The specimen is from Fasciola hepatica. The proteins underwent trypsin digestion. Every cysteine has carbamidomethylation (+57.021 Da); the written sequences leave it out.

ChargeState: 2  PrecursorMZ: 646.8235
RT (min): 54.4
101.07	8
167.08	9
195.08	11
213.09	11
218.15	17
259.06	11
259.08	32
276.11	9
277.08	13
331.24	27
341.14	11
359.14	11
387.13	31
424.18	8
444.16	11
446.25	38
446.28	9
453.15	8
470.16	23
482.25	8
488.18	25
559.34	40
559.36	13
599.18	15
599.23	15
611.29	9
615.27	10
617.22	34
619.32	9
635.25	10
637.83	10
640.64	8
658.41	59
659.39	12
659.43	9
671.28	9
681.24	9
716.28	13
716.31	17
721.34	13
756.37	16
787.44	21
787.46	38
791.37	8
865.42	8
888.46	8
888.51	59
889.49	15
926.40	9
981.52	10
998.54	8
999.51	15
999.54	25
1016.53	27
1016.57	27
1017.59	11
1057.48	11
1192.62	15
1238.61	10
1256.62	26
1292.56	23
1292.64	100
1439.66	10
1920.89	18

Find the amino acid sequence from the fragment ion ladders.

Neutral precursor mass: 1291.632 Da, from m/z 646.8235 at charge 2+.

y series, reading in from the C-terminus, initial value water plus a proton (19.018):
y2 218.15: +199.13 = a gap (could be A + K, in either order)
y3 331.24: +113.09 = L/I
y4 446.25: +115.01 = D
y5 559.34: +113.09 = L/I
y6 658.41: +99.07 = V
y7 787.46: +129.05 = E
y8 888.51: +101.05 = T
y9 1016.57: +128.06 = Q
Difference between MH+ and the last y ion: 276.07 = a gap (could be E + M(+15.99), in either order)

Combined: <276.07>QTEVLDL<199.13>. These steps give only the mass of each gap. L stands for leucine or isoleucine, which have the same mass.

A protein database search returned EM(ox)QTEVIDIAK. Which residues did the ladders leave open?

Gap 276.07 -> EM(ox) (276.078)
Gap 199.13 -> AK (199.132)
Peptide mass: 1291.633 Da (calculated).

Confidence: near certain
What each peak is: imm. Q at 101.07 | b2-CH4SO at 213.09 | y2 at 218.15 | b2-H2O at 259.08 | b2 at 277.08 | y3 at 331.24 | b3-CH4SO at 341.14 | b3-H2O at 387.13 | y4 at 446.25 | b4-H2O at 488.18 | y5 at 559.34 | b5-H2O at 617.22 | precursor-H2O++ at 637.83 | y6 at 658.41 | b6-H2O at 716.28 | y7 at 787.46 | y8 at 888.51 | y9-H2O at 998.54 | y9-NH3 at 999.54 | y9 at 1016.57 | b9-H2O at 1057.48 | precursor at 1292.64